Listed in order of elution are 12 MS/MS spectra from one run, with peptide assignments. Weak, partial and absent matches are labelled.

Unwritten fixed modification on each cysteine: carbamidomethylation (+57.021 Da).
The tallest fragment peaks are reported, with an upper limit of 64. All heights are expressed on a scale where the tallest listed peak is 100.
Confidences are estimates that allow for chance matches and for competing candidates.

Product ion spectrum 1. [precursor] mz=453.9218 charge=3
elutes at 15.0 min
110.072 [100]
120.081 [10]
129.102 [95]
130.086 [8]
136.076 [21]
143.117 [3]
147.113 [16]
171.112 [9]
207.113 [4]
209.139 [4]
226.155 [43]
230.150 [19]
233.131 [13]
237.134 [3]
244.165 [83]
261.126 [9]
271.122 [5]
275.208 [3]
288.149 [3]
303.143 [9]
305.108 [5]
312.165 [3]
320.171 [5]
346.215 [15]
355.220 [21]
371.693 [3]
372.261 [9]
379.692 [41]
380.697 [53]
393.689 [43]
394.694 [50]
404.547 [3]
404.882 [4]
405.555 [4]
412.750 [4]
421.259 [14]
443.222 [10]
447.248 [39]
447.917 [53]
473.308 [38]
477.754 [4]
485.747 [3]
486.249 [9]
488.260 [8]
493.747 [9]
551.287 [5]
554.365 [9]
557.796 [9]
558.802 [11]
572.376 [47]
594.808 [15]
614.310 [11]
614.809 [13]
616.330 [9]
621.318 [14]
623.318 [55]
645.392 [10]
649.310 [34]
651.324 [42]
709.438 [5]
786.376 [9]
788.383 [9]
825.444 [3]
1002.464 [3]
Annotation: imm(H) 110.072, y1-H2O 129.102, y1-NH3 130.086, imm(Y) 136.076, y1 147.113, int(HV-CO) 209.139, y2-H2O 226.155, int(TK) 230.150, int(HV) 237.134, y2 244.165, b2-NH3 303.143, b2 320.171, y6-H2O^2 346.215, y6^2 355.220, y3 372.261, b6^2 394.694, precursor-H2O^3 447.917, y4 473.308, b8-H2O^2 485.747, b4 488.260, y5-H2O 554.365, b9^2 558.802, y5 572.376, b5 651.324, y6 709.438, b6 788.383
Likeliest peptide: YRPAYHVTKPK
How sure: confident
Other contenders: none close
Molecular formula: C64H98N18O15
Bond coverage: 8 of 10
Species: Psylliodes chrysocephalus
Measured neutral mass: 1358.744 Da

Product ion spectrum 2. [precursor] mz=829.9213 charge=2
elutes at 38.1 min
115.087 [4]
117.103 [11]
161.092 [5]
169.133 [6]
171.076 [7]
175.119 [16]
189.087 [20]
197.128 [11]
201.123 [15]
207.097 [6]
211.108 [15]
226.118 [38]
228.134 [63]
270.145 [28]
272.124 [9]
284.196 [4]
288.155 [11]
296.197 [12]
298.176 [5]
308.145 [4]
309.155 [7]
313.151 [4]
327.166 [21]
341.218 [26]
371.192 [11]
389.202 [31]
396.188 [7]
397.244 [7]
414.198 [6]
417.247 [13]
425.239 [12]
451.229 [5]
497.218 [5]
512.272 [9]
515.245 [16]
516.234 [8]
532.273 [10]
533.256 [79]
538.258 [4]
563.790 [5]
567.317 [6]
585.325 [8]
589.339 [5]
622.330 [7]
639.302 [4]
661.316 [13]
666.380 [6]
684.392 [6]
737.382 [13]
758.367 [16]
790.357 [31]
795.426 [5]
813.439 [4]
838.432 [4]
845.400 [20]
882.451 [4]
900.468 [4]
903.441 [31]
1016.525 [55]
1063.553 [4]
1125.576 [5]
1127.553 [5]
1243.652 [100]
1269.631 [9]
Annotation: a2 161.092, b2-H2O 171.076, b2 189.087, y2 207.097, b3-H2O 270.145, b3 288.155, int(PVV) 296.197, int(VTP) 298.176, y3 308.145, int(PQT-H2O) 309.155, int(SPQ) 313.151, int(PQT) 327.166, b4-H2O 371.192, b4 389.202, int(VTPV) 397.244, int(PQTS) 414.198, int(PVVE) 425.239, int(PQPQ) 451.229, int(PVVES) 512.272, y5-H2O 515.245, y5-NH3 516.234, y5 533.256, b6-H2O 567.317, b6 585.325, y6 661.316, b7-H2O 666.380, b7 684.392, y7 758.367, b8-H2O 795.426, b8 813.439, y8 845.400, b9-H2O 882.451, b9 900.468, b11 1125.576, y12 1269.631
Likeliest peptide: STVTPVVESPQPQTST via the M+1 peak
How sure: confident
Other contenders: none close
Molecular formula: C70H116N18O28
Bond coverage: 11 of 15
Species: Psylliodes chrysocephalus
Measured neutral mass: 1657.828 Da (M+1 peak)

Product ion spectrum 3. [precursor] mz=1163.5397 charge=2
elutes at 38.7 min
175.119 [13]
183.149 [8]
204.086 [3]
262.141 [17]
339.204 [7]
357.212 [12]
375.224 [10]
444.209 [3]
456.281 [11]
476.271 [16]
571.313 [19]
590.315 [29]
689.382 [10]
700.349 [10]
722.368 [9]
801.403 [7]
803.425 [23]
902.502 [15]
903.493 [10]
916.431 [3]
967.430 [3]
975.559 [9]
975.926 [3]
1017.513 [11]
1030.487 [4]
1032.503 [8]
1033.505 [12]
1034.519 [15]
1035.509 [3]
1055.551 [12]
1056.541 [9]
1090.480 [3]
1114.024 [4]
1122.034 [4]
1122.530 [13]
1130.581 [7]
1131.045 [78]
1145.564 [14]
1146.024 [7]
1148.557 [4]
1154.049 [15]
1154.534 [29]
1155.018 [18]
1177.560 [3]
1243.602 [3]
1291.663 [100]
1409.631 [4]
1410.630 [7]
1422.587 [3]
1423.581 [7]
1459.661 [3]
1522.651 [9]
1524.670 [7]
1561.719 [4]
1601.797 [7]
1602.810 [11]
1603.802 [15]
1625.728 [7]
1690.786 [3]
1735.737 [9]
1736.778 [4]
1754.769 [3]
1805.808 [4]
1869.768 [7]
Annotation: y2 262.141, b3-H2O 339.204, b3 357.212, y3 375.224, int(NTLD) 444.209, b4 456.281, y4 476.271, b5 571.313, y5 590.315, y6 689.382, b6 700.349, b7 801.403, y7 803.425, y8 902.502, b8 916.431, b17-NH3^2 967.430, b17^2 975.926, y9 1017.513, b9 1030.487, y19-NH3^2 1090.480, y10 1148.557, precursor-H2O^2 1154.049, precursor-NH3^2 1154.534, y12 1409.631, y12 M+1 1410.630, b12 1423.581, b13 1522.651, y13 1524.670, y14-CH4SO 1561.719, y14 1625.728, b15 1735.737, y15-H2O 1736.778, y15 1754.769, y16 1869.768
Likeliest peptide: KVEVDETN(deam)NM(ox)MDVNVNTLDK via the M+1 peak
How sure: leaning
Other contenders: KVEVDETNN(deam)M(ox)MDVNVNTLDK via the M+1 peak (doubtful)
Species: Psylliodes chrysocephalus
Measured neutral mass: 2325.065 Da (M+1 peak)

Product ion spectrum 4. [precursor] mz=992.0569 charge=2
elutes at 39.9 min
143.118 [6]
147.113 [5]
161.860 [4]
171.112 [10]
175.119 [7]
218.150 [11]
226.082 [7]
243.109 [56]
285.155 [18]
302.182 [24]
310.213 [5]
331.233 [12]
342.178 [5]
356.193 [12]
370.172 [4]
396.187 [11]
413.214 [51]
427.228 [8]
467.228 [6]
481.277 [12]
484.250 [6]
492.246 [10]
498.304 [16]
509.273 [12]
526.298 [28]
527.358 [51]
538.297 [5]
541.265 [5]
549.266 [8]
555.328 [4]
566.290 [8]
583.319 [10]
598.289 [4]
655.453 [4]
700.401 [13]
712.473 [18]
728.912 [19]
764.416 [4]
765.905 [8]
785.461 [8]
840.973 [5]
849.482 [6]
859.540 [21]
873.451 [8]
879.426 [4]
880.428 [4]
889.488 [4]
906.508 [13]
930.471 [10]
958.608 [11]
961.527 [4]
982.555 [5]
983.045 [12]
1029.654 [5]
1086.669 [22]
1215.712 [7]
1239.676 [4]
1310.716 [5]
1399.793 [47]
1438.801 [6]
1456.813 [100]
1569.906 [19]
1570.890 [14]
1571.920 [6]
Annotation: a2 143.118, y1 147.113, b2 171.112, y2 218.150, int(NQ) 243.109, b3 285.155, int(PVL) 310.213, y3 331.233, int(VNQ) 342.178, int(NQL) 356.193, b4-NH3 396.187, b4 413.214, a5 498.304, b5-NH3 509.273, b5 526.298, y5 527.358, int(PSEGAV) 541.265, a6 555.328, b6-NH3 566.290, b6 583.319, y6 655.453, y14^2 700.401, y7 712.473, y15^2 728.912, y16^2 785.461, y17-NH3^2 840.973, y17^2 849.482, y8 859.540, b9-NH3 879.426, b9-NH3 M+1 880.428, y18^2 906.508, y9 958.608, precursor-H2O^2 982.555, precursor-NH3^2 983.045, y10 1029.654, y11 1086.669, y12 1215.712, y14 1399.793, y15-H2O 1438.801, y15 1456.813, y16 1569.906
Likeliest peptide: AVNQLGPSEGAVFGKPVLAK via the M+1 peak
How sure: confident
Other contenders: none close
Molecular formula: C90H148N24O26
Bond coverage: 16 of 19
Species: Psylliodes chrysocephalus
Measured neutral mass: 1982.099 Da (M+1 peak)

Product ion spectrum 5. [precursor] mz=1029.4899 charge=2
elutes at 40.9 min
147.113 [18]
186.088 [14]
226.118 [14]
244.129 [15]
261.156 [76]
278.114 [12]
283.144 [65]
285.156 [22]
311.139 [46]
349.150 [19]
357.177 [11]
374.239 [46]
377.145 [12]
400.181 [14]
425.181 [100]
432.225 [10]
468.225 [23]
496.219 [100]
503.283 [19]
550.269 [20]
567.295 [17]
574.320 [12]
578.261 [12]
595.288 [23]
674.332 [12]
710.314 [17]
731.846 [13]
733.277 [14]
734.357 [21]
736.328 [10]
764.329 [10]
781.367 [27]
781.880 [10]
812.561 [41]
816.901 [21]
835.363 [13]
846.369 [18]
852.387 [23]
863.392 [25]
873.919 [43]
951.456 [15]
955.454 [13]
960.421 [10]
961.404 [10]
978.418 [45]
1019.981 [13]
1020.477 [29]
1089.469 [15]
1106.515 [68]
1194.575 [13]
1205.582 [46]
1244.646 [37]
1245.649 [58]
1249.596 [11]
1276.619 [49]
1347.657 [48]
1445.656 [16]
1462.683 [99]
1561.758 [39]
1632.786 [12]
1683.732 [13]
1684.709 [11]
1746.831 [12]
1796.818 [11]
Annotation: y1 147.113, int(NA) 186.088, y2-NH3 244.129, y2 261.156, int(YN) 278.114, a2 283.144, int(NAV) 285.156, b2 311.139, int(YNA) 349.150, int(ELN) 357.177, y3 374.239, int(NAVD) 400.181, b3 425.181, a4 468.225, b4 496.219, y4 503.283, a5 567.295, y5 574.320, b5-NH3 578.261, b5 595.288, y12^2 674.332, b6 710.314, y13^2 731.846, y6 734.357, b7-NH3 764.329, y15^2 816.901, b8-NH3 835.363, y7-NH3 846.369, b8 852.387, y7 863.392, y16^2 873.919, b9 951.456, y17^2 955.454, y8 978.418, precursor-H2O^2 1019.981, precursor-NH3^2 1020.477, y9 1106.515, b11 1194.575, y10 1205.582, y11 1276.619, y12 1347.657, y13-NH3 1445.656, y13 1462.683, y14 1561.758, y15 1632.786, b15 1683.732, y16 1746.831, b16 1796.818
Likeliest peptide: FYNAVDAAVKDECAELNK via the M+1 peak
How sure: confident
Other contenders: none close
Molecular formula: C89H137N23O31S
Bond coverage: 17 of 17
Species: Psylliodes chrysocephalus
Measured neutral mass: 2056.965 Da (M+1 peak)

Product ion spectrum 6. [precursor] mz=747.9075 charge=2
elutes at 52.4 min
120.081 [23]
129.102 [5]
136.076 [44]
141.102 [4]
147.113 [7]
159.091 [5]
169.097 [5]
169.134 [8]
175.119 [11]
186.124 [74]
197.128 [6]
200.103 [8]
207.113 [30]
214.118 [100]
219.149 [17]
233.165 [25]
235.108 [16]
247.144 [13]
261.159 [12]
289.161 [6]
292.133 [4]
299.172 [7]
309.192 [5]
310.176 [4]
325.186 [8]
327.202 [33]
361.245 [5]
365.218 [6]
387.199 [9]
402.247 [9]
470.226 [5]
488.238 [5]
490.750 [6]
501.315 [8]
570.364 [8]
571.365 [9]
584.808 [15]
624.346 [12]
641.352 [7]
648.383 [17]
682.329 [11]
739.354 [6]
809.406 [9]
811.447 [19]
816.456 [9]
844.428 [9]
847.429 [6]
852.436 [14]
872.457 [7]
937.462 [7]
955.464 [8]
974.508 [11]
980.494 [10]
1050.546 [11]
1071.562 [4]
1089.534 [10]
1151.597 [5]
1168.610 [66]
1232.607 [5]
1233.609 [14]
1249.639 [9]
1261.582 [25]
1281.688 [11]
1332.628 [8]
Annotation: imm(Y) 136.076, int(PV-CO) 169.134, a2 186.124, int(PV) 197.128, b2 214.118, y3-H2O 299.172, b3-H2O 309.192, b3-NH3 310.176, int(PVQ) 325.186, b3 327.202, y11^2 584.808, y6 624.346, y12^2 641.352, int(PVQGYH) 682.329, y8 844.428, y9-NH3 955.464, y10 1071.562, y11 1168.610, y12 1281.688
Likeliest peptide: NVLPVQGYHGIQGL
How sure: fairly confident
Other contenders: none close
Molecular formula: C68H107N19O19
Bond coverage: 5 of 13
Species: Psylliodes chrysocephalus
Measured neutral mass: 1493.800 Da
Termini: one end was not made by the enzyme

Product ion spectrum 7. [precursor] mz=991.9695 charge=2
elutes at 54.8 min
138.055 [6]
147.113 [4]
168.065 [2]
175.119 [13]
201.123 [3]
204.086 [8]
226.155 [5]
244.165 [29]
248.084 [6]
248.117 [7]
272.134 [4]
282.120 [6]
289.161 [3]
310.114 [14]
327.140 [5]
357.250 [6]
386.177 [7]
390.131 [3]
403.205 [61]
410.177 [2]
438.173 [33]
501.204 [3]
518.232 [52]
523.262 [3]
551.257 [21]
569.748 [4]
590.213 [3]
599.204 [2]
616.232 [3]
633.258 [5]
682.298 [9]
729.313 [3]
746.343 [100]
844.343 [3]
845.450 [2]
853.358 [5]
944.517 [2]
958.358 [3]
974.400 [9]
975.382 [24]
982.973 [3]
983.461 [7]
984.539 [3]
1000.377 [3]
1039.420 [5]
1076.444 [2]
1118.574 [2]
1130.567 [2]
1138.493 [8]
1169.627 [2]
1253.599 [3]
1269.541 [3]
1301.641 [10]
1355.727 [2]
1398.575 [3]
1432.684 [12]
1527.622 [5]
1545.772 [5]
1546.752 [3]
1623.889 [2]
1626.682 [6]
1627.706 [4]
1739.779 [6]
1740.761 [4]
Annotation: y1 147.113, y2-H2O 226.155, y2 244.165, a3 282.120, b3 310.114, y3 357.250, int(MEE) 390.131, a4 410.177, b4 438.173, a5 523.262, b5 551.257, b11^2 569.748, b6 682.298, y7 845.450, b8 853.358, y8 944.517, precursor-H2O^2 982.973, precursor-NH3^2 983.461, b10 1039.420, y10 1130.567, b11 1138.493, b12 1269.541, y12 1301.641, b13 1398.575, y13 1432.684, b14 1527.622, y14 1545.772, b15 1626.682, b16 1739.779
Likeliest peptide: S(fo)GHQIMGNGEVMEEVLPK
How sure: leaning
Other contenders: (fo)-SGHQIMGNGEVMEEVLPK (doubtful)
Species: Psylliodes chrysocephalus
Measured neutral mass: 1981.924 Da

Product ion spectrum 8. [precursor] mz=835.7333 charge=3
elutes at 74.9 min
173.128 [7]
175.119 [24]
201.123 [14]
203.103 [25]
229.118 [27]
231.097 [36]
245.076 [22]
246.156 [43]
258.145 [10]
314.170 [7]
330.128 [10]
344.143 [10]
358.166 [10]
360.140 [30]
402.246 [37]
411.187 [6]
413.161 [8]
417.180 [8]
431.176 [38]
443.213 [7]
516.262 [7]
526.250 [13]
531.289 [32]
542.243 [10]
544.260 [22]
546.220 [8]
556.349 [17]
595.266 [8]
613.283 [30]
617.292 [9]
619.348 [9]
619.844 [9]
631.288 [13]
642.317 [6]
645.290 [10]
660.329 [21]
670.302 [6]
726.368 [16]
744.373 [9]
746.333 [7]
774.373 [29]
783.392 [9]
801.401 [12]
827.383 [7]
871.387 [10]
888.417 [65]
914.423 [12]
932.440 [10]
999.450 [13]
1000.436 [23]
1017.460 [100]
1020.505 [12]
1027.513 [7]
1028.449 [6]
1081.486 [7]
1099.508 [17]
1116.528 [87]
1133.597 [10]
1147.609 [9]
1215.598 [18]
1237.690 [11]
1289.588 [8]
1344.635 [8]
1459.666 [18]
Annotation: int(LS-CO) 173.128, y1 175.119, int(LS) 201.123, a2 203.103, int(ID) 229.118, b2 231.097, int(DE) 245.076, y2 246.156, int(SIG) 258.145, int(EAL) 314.170, int(EEA) 330.128, int(DEV) 344.143, b3 360.140, y4 402.246, int(GMID) 417.180, b4 431.176, int(EEAL) 443.213, a5 516.262, b5-H2O 526.250, y5 531.289, b5 544.260, b6-H2O 613.283, b6 631.288, y6-H2O 642.317, y6 660.329, b7-H2O 726.368, b7 744.373, y7 774.373, b8-H2O 783.392, b8 801.401, y8-NH3 871.387, y8 888.417, b9-H2O 914.423, b9 932.440, y9-H2O 999.450, y9-NH3 1000.436, y9 1017.460, b10-H2O 1027.513, y10-NH3 1099.508, y10 1116.528, y11 1215.598, b12 1289.588, y12 1344.635, y13 1459.666
Likeliest peptide: TEEALSIGMIDEVVENNEEGVAR via the M+1 peak
How sure: confident
Other contenders: none close
Molecular formula: C103H170N28O42S
Bond coverage: 20 of 22
Species: Psylliodes chrysocephalus
Measured neutral mass: 2504.178 Da (M+1 peak)

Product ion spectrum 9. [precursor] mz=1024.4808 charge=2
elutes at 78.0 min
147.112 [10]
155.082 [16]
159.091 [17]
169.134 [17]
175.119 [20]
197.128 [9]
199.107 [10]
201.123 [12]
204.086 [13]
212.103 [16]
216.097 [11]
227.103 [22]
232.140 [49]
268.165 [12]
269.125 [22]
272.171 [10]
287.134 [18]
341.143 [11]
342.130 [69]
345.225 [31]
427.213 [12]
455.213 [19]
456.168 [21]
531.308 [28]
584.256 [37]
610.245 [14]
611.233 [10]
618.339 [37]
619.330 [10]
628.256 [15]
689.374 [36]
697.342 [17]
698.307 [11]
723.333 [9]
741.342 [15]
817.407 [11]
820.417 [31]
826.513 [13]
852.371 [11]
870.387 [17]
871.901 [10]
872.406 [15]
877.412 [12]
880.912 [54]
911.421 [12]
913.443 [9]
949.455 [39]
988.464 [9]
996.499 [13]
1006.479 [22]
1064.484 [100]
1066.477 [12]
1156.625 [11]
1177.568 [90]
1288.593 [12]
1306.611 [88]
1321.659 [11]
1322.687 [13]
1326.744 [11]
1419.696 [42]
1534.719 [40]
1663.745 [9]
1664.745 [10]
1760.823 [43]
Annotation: b2-H2O 155.082, imm(W) 159.091, y1 175.119, int(PE-CO) 199.107, int(NP) 212.103, int(TN) 216.097, int(PE) 227.103, y2 232.140, b3-H2O 269.125, b3 287.134, int(NPE) 341.143, int(PED) 342.130, y3 345.225, int(PEDL) 455.213, y4 531.308, int(PEDLE) 584.256, b6-H2O 610.245, b6-NH3 611.233, y5 618.339, b6 628.256, y6 689.374, int(PEDLEI) 697.342, b7-H2O 723.333, b7 741.342, y7 820.417, b8-H2O 852.371, b8 870.387, y15-H2O^2 871.901, y15-NH3^2 872.406, y15^2 880.912, y8 949.455, y17^2 988.464, y9 1064.484, y10 1177.568, y11-H2O 1288.593, y11 1306.611, y12 1419.696, y13 1534.719, y15 1760.823
Likeliest peptide: ATNPEDLEIDEMASWLGR via the M+1 peak
How sure: confident
Other contenders: none close
Molecular formula: C87H135N23O32S
Bond coverage: 15 of 17
Species: Psylliodes chrysocephalus
Measured neutral mass: 2046.947 Da (M+1 peak)

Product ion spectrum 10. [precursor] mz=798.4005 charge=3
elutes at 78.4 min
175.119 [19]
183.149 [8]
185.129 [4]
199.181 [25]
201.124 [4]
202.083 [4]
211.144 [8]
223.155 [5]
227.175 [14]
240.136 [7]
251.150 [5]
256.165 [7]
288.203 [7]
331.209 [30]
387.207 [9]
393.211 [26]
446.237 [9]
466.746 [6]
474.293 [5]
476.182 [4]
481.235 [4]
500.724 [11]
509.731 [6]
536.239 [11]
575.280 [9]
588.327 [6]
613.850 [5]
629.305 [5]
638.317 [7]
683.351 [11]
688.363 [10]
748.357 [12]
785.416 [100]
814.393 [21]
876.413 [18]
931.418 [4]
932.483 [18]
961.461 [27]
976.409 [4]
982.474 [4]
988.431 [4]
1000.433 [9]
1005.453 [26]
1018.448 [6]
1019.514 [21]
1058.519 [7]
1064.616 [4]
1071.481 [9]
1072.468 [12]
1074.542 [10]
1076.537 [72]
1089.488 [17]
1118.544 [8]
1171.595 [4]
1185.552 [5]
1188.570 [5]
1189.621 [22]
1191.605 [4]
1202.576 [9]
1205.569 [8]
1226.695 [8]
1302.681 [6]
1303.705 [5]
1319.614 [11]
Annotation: y1 175.119, int(PL-CO) 183.149, int(AL) 185.129, a2 199.181, int(SL) 201.124, int(NS) 202.083, int(PL) 211.144, b2 227.175, y3 331.209, b3 387.207, y7^2 393.211, y4 446.237, y8^2 466.746, int(CSLD) 476.182, y5 575.280, y6 688.363, y7 785.416, b8 931.418, y8 932.483, b9-H2O 1000.433, b9 1018.448, y9 1019.514, y10-H2O 1058.519, b10-H2O 1071.481, b10-NH3 1072.468, y10 1076.537, b10 1089.488, b11-NH3 1185.552, y11 1189.621, b11 1202.576
Likeliest peptide: LICSLDDNSALLGSFPLEDGVR via the M+2 peak
How sure: confident
Other contenders: none close
Molecular formula: C103H167N27O36S
Bond coverage: 15 of 21
Species: Psylliodes chrysocephalus
Measured neutral mass: 2392.180 Da (M+2 peak)

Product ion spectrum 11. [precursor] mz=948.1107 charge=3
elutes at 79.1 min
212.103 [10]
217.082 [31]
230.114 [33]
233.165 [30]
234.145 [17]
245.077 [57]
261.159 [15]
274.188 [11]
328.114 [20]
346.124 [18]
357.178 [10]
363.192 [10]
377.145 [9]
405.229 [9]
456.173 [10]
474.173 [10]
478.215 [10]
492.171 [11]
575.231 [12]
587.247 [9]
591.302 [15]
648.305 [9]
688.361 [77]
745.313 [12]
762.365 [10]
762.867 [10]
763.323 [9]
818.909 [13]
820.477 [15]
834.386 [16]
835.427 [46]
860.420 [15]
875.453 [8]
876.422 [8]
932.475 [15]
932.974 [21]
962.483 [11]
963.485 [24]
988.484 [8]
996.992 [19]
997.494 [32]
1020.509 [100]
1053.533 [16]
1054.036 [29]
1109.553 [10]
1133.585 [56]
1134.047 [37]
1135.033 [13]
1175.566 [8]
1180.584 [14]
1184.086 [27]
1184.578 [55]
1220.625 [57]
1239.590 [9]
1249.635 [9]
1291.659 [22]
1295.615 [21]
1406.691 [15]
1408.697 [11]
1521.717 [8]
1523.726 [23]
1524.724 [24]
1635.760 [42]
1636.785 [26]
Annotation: a2 217.082, y2 234.145, b2 245.077, b3-H2O 328.114, b3 346.124, int(LEN) 357.178, y3 363.192, b4-H2O 456.173, y4 478.215, b5 575.231, y5 591.302, y11^2 648.305, y13^2 762.365, y13^2 M+1 762.867, y14^2 818.909, y7 834.386, y15^2 875.453, y16^2 932.475, y16^2 M+1 932.974, y8 962.483, y8 M+1 963.485, y17-NH3^2 988.484, y17^2 996.992, y17^2 M+1 997.494, y18^2 1053.533, y18^2 M+1 1054.036, y9 1109.553, y20-NH3^2 1175.566, y10 1180.584, y20^2 1184.086, b21^2 1239.590, y11 1295.615, y12 1408.697, y13 1523.726, y13 M+1 1524.724
Likeliest peptide: DETQTCLENLIDIDAFKNELDESK via the M+2 peak
How sure: fairly confident
Other contenders: DETQTCLEN(deam)LIDIDAFKNELDESK via the M+1 peak (doubtful)
Molecular formula: C119H190N30O48S
Bond coverage: 20 of 23
Species: Psylliodes chrysocephalus
Measured neutral mass: 2841.310 Da (M+2 peak)

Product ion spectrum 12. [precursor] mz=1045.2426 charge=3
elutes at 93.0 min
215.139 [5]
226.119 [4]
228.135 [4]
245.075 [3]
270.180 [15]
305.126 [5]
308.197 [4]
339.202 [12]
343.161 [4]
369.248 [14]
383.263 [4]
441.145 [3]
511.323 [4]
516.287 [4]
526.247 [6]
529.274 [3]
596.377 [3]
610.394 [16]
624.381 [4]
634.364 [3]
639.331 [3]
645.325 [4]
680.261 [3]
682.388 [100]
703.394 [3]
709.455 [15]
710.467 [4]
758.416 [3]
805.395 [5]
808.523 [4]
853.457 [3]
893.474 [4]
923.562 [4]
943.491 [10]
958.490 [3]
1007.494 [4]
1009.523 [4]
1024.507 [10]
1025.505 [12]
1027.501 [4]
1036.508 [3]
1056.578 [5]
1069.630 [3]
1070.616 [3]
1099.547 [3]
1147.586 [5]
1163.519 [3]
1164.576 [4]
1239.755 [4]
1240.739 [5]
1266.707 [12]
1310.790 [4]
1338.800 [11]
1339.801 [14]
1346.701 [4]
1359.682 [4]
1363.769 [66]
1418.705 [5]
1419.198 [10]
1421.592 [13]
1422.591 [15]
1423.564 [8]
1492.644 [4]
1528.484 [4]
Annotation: int(VQ) 228.135, int(DE) 245.075, b3 270.180, int(LPP) 308.197, int(DVQ) 343.161, b4 369.248, int(VAVI) 383.263, y4 516.287, b7 610.394, y5 645.325, y12^2 682.388, b8 709.455, y6 758.416, b9 808.523, b10 923.562, y8 943.491, y9 1056.578, y11 1266.707, y12 1363.769
Likeliest peptide: VVAVIGAVVDVQFDDELPPILNALEVQNR via the M+1 peak
How sure: fairly confident
Other contenders: none close
Molecular formula: C141H230N36O44
Bond coverage: 13 of 28
Species: Psylliodes chrysocephalus
Measured neutral mass: 3132.706 Da (M+1 peak)

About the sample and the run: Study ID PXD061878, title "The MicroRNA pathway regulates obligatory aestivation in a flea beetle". Organism: Psylliodes chrysocephalus. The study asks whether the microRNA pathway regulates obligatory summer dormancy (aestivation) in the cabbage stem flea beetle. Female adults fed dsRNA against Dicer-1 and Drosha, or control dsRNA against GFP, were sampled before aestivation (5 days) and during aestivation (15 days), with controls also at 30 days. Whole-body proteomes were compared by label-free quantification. Sample details: material: whole body, adult females (pool of 4). The digest was prepared with trypsin. Mass spectrometer: Q Exactive. Fragmentation method: HCD.